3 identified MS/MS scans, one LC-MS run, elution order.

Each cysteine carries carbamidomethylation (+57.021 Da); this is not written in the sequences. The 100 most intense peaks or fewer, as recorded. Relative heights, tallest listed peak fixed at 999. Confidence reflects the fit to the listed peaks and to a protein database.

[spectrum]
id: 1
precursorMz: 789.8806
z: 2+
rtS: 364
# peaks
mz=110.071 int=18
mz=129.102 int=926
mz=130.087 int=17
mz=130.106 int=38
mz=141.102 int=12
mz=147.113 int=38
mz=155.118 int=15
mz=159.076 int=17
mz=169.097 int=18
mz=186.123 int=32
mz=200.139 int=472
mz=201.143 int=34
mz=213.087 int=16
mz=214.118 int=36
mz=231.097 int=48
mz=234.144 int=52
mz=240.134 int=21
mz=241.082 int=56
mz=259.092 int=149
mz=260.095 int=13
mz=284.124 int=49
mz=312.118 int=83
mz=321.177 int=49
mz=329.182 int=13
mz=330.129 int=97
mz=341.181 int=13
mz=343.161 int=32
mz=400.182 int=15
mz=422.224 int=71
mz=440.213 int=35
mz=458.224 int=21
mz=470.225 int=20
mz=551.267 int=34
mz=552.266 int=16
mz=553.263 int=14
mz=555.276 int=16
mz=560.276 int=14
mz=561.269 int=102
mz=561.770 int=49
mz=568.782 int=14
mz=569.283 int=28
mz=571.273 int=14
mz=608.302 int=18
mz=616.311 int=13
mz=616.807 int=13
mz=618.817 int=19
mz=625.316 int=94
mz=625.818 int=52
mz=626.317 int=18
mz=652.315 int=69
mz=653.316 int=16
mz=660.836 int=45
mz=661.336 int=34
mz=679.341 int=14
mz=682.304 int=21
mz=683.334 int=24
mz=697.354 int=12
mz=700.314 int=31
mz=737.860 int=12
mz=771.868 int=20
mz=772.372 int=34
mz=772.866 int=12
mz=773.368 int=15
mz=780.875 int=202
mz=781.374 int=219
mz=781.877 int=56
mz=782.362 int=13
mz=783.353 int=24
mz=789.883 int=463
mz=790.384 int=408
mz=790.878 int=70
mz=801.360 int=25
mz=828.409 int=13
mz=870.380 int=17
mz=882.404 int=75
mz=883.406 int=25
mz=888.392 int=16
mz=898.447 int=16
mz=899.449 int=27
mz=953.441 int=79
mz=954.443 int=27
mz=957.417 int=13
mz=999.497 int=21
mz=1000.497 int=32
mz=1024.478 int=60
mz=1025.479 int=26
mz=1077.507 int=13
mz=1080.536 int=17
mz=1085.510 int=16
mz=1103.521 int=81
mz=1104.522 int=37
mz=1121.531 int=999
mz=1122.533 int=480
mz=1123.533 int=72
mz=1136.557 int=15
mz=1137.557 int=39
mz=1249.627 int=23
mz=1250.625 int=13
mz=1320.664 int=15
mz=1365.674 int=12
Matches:
1) EEAKPAATETETSSK (almost certain)
Modifications: none
Precursor mass error: +2.9 ppm
Bond coverage: 12 of 14
Organism: Saccharomyces cerevisiae
Annotation:
  147.113 y1
  234.144 y2
  321.177 y3
  422.224 y4
  551.267 y5
  652.315 y6
  882.404 y8
  953.441 y9
  1024.478 y10
  1121.531 y11
  561.269 y11^2+
  1249.627 y12
  625.316 y12^2+
  1320.664 y13
  660.836 y13^2+
  259.092 b2
  330.129 b3
  458.224 b4
  555.276 b5
  697.354 b7
  129.102 y1-H2O
  130.087 y1-NH3
  1103.521 y11-H2O
  616.311 y12-H2O^2+
  241.082 b2-H2O
  312.118 b3-H2O
  440.213 b4-H2O
  608.302 b6-H2O
  679.341 b7-H2O
  231.097 a2
  780.875 p-H2O^2+
  789.883 p^2+
  141.102 internal PA-CO
  169.097 internal PA
  200.139 internal AK
  240.134 internal PAA
  329.182 internal EAK
  341.181 internal PAAT
  470.225 internal PAATE
  571.273 internal PAATET
  130.106 y1-H2O isotope
  201.143 internal AK isotope
  260.095 b2 isotope
  552.266 y5 isotope
  561.770 y11^2+ isotope
  625.818 y12^2+ isotope
  626.317 y12^2+ 2nd isotope
  653.316 y6 isotope
  661.336 y13^2+ isotope
  781.374 p-H2O^2+ isotope
  781.877 p-H2O^2+ 2nd isotope
  790.384 p^2+ isotope
  883.406 y8 isotope
  954.443 y9 isotope
  1025.479 y10 isotope
  1104.522 y11-H2O isotope
  1122.533 y11 isotope
  1123.533 y11 2nd isotope
  1250.625 y12 isotope

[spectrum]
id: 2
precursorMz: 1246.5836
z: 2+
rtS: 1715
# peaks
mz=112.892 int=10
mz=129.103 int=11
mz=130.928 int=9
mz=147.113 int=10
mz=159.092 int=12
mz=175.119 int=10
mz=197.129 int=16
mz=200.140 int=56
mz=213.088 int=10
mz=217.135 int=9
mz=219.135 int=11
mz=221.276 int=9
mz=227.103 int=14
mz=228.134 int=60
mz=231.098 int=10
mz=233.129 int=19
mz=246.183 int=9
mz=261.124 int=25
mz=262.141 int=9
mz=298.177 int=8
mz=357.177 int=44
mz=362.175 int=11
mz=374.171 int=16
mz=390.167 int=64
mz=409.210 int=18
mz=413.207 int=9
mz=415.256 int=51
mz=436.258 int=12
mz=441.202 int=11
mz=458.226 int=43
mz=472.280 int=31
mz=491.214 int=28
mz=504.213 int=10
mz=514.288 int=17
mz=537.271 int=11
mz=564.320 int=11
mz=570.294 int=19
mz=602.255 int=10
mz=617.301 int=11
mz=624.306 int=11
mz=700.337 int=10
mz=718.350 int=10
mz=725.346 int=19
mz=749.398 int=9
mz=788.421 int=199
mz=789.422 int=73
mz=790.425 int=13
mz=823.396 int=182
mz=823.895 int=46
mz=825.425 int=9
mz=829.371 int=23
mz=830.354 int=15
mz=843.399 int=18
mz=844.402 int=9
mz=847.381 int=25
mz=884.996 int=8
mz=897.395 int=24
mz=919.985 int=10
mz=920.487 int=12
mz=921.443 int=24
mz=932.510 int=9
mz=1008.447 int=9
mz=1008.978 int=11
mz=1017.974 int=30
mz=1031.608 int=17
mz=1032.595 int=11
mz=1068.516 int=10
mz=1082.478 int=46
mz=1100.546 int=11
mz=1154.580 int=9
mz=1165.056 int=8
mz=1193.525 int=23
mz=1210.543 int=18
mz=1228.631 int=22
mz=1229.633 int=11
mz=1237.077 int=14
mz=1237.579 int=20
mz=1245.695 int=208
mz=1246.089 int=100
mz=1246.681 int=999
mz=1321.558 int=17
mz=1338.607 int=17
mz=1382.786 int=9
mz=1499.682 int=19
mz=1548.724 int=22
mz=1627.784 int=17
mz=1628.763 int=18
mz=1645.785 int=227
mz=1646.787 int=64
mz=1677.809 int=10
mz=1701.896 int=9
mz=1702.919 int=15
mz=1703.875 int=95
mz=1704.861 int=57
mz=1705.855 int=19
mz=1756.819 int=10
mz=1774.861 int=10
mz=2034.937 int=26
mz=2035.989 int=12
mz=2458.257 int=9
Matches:
1) NIETPYEPPIQQGQGDTSQFDK (almost certain)
Modifications: none
Precursor mass error: +0.9 ppm
Bond coverage: 16 of 21
Organism: Saccharomyces cerevisiae
Annotation:
  147.113 y1
  262.141 y2
  409.210 y3
  537.271 y4
  624.306 y5
  725.346 y6
  897.395 y8
  1082.478 y10
  1210.543 y11
  1338.607 y12
  1548.724 y14
  1645.785 y15
  823.396 y15^2+
  1774.861 y16
  2034.937 y18
  1017.974 y18^2+
  1068.516 y19^2+
  228.134 b2
  357.177 b3
  458.226 b4
  718.350 b6
  847.381 b7
  1154.580 b10
  129.103 y1-H2O
  1008.447 y9-NH3
  1193.525 y11-NH3
  1321.558 y12-NH3
  1627.784 y15-H2O
  1628.763 y15-NH3
  1756.819 y16-H2O
  1008.978 y18-H2O^2+
  441.202 b4-NH3
  700.337 b6-H2O
  829.371 b7-H2O
  830.354 b7-NH3
  200.140 a2
  213.088 internal ET-H2O
  227.103 internal EP
  231.098 internal ET
  233.129 internal PY-CO
  261.124 internal PY
  390.167 internal PYE
  436.258 internal PPIQ
  491.214 internal ETPY
  564.320 internal PPIQQ
  823.895 y15^2+ isotope
  1646.787 y15 isotope

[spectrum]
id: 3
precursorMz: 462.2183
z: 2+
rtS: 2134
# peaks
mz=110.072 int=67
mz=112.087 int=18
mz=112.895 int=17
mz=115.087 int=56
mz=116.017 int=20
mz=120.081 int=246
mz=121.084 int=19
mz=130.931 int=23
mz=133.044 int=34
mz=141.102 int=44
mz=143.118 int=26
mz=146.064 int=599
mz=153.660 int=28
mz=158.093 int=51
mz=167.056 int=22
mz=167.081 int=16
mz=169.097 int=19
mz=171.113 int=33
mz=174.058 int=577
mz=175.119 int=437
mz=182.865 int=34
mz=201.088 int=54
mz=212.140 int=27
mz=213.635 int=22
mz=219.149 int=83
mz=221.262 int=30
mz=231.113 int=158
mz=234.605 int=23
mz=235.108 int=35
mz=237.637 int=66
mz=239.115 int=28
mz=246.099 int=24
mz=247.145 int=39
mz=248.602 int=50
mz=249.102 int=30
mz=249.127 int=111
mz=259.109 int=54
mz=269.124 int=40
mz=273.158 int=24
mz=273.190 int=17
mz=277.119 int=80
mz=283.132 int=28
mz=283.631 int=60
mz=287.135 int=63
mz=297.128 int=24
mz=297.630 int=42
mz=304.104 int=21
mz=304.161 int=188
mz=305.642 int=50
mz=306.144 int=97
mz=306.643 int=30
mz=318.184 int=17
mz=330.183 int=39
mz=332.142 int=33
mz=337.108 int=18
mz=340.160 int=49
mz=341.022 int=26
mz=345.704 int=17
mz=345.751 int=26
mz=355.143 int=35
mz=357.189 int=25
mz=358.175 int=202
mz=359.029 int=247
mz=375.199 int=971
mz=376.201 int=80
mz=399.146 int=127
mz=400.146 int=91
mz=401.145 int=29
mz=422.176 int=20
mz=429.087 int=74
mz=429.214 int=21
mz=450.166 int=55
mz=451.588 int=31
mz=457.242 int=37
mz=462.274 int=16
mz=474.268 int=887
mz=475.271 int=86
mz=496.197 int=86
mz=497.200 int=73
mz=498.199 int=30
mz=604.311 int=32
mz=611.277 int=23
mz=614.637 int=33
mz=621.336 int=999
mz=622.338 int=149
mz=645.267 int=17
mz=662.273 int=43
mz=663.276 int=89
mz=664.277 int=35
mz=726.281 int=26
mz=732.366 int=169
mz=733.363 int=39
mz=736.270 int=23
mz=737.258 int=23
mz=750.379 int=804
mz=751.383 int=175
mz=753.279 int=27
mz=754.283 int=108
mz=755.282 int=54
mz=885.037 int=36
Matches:
1) [Acetyl]-MEFVAER (almost certain)
Modifications: acetylation on the N-terminus
Precursor mass error: +0.2 ppm
Bond coverage: 6 of 6
Organism: Saccharomyces cerevisiae
Annotation:
  175.119 y1
  304.161 y2
  375.199 y3
  474.268 y4
  237.637 y4^2+
  621.336 y5
  750.379 y6
  174.058 b1
  450.166 b3
  158.093 y1-NH3
  287.135 y2-NH3
  357.189 y3-H2O
  358.175 y3-NH3
  457.242 y4-NH3
  604.311 y5-NH3
  732.366 y6-H2O
  146.064 a1
  422.176 a3
  143.118 internal VA-CO
  171.113 internal VA
  201.088 internal AE
  219.149 internal FV-CO
  247.145 internal FV
  259.109 internal EF-H2O
  277.119 internal EF
  318.184 internal FVA
  112.087 immonium R-NH3
  120.081 immonium F
  121.084 immonium F isotope
  376.201 y3 isotope
  475.271 y4 isotope
  622.338 y5 isotope
  733.363 y6-H2O isotope
  751.383 y6 isotope

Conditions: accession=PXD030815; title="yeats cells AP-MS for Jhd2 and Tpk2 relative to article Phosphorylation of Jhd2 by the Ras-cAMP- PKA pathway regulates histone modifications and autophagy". The biological source of the sample is Saccharomyces cerevisiae. The study asks how glucose availability, via the Ras-cAMP-PKA pathway, regulates histone H3K4 trimethylation through phosphorylation of the demethylase Jhd2 by the PKA subunit Tpk2. Affinity purification-mass spectrometry of tagged Jhd2 and Tpk2 from yeast was used to find interacting proteins and to map Jhd2 phosphorylation sites (S321, S340). The proteins had been digested by trypsin. MS/MS on Q Exactive HF, fragmentation by HCD.